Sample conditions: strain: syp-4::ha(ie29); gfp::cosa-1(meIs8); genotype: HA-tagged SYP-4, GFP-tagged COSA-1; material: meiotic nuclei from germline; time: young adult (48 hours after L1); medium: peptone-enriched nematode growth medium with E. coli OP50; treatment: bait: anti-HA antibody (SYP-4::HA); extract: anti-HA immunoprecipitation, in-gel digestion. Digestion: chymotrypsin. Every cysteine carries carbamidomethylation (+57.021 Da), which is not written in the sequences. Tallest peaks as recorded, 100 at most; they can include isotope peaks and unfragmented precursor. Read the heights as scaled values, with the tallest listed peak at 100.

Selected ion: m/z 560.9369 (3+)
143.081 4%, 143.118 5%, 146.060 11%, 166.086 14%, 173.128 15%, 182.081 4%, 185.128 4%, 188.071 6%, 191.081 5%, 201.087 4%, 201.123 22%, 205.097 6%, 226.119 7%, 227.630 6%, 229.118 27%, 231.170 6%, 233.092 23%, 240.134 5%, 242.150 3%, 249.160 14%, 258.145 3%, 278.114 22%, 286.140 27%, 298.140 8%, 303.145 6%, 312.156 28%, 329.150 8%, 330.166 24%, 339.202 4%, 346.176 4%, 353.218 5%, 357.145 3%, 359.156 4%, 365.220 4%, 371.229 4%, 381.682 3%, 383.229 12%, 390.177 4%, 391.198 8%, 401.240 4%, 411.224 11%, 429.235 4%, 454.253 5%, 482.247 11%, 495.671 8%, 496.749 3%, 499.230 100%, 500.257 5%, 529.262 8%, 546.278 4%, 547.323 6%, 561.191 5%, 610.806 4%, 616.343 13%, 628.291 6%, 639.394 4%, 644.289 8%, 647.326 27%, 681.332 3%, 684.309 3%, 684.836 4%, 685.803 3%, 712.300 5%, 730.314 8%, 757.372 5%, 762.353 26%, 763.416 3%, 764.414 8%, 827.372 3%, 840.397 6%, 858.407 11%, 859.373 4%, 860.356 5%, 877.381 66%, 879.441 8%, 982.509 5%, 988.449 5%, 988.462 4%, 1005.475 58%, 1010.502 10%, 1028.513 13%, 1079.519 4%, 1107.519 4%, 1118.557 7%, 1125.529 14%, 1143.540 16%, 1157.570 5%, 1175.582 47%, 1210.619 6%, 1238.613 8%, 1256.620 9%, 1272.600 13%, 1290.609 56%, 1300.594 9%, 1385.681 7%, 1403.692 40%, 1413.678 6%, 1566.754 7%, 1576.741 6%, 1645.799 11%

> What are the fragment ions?
ion	m/z
y_1	166.086
b_2	278.114
internal-IDG	286.140
y_2	303.145
internal-KDD	359.156
y_6^2	381.682
y_3	390.177
b_3	391.198
internal-TRSH	482.247
y_4	546.278
y_5	647.326
y_6	762.353
y_7-H2O	859.373
y_7-NH3	860.356
y_7	877.381
y_8-NH3	988.449
y_8	1005.475
y_9	1118.557
y_10-H2O	1157.570
y_10	1175.582
y_11-H2O	1272.600
y_11	1290.609
y_12-H2O	1385.681
y_12	1403.692
y_13	1566.754

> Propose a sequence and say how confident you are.
NYIDGLKDDTRSHF (99%)